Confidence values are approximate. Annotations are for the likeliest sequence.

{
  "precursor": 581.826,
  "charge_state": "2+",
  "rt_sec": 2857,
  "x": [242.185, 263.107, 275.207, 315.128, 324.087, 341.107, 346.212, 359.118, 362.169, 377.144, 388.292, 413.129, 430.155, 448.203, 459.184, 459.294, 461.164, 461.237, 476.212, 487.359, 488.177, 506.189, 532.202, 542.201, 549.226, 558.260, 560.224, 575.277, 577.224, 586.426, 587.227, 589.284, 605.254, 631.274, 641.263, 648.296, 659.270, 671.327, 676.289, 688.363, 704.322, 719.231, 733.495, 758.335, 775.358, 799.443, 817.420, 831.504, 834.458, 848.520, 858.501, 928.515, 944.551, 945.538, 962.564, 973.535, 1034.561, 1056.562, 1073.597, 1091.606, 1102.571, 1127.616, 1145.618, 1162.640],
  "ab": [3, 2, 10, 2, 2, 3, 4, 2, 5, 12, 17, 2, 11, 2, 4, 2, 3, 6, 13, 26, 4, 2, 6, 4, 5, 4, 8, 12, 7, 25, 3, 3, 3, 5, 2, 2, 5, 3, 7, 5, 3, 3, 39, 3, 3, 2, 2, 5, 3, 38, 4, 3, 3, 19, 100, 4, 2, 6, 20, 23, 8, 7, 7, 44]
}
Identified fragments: 962.564: y8; 1162.640: precursor; 733.495: y6; 848.520: y7; 487.359: y4; 586.426: y5; 1091.606: y9; 1073.597: y9-H2O; 945.538: y8-NH3; 388.292: y3; 476.212: int. NDFV; 377.144: int. NDF; 430.155: b4; 275.207: y2; 676.289: b6; 577.224: b5; 461.237: int. DFVV; 659.270: b6-NH3; 549.226: a5; 362.169: int. DFV; 346.212: int. FVV; 758.335: b7-NH3; 242.185: int. LK; 341.107: int. END-H2O; 944.551: y8-H2O; 775.358: b7; 413.129: b4-NH3; 648.296: a6; 315.128: b3; 506.189: int. ENDF; 359.118: int. END; 459.294: int. FVVL
Putative IDs:
  AENDFVVLKK [99%]
Elemental formula: C53H87N13O16
Calculated mass: 1161.6394 Da
Intensity explained: 78%
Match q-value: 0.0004
Taxon: Homo sapiens
Precursor neutral mass: 1161.637 Da
Termini: one end was not made by the enzyme
Stretches of unproven order: none

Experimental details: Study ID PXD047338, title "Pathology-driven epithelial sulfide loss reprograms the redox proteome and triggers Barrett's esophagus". The sample is from Homo sapiens. Sample details: material: esophageal biopsy. Proteins were proteolysed with trypsin. Acquired on timsTOF Pro 2.